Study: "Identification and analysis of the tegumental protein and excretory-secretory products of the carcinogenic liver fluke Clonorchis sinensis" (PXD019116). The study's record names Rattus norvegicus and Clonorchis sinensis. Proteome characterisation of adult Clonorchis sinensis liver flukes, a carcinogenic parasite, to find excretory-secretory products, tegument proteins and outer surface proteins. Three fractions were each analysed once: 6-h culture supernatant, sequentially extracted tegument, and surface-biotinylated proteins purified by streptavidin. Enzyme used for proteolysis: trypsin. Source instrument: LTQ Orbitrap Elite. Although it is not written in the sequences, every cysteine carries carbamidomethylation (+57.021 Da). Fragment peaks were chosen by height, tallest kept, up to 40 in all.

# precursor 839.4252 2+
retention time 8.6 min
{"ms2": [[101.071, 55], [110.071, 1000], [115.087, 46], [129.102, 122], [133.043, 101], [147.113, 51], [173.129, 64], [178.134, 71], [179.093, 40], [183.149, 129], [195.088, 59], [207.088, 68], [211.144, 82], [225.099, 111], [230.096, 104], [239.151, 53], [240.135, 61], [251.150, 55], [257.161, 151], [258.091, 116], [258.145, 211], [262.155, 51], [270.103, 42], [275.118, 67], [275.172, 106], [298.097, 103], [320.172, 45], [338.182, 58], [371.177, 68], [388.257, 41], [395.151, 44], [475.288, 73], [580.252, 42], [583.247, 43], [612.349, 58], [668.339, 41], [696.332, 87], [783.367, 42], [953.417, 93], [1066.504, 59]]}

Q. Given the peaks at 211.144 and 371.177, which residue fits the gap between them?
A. Taking the difference yields 160.033, in agreement with cysteine (C) with carbamidomethylation, residue mass 160.031.

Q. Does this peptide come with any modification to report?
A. No reportable modification.

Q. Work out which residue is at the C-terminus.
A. K, that is, lysine.

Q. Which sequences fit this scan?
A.
  LPCHGGTTELHSIQK | confident, 99%

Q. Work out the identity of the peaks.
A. y1 = 147.11 | y2 = 275.17 | y3 = 388.26 | y4 = 475.29 | y5 = 612.35 | b2 = 211.14 | b3 = 371.18 | b9 = 953.42 | b10 = 1066.50 | y1-H2O = 129.10 | y2-H2O = 257.16 | y2-NH3 = 258.15 | a2 = 183.15 | internal HG = 195.09 | internal HS-H2O = 207.09 | internal HS = 225.10 | internal PC-CO = 230.10 | internal LH = 251.15 | internal PC = 258.09 | internal CH-CO = 270.10 | internal CH = 298.10 | internal LHS-H2O = 320.17 | internal LHS = 338.18 | internal PCH = 395.15 | imm Q = 101.07 | imm H = 110.07 | imm C(cam) = 133.04

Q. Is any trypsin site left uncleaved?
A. No missed sites.

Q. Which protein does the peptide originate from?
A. Cystatin-A/B (CLF_105079, H2KQZ2, Clonorchis sinensis), residues 108 to 122 (not unique: other genes encoding it, 2).

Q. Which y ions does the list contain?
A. y1, y2, y3, y4 and y5.

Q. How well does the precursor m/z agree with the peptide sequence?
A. The computed m/z is 839.4225; the error is therefore +3.2 ppm.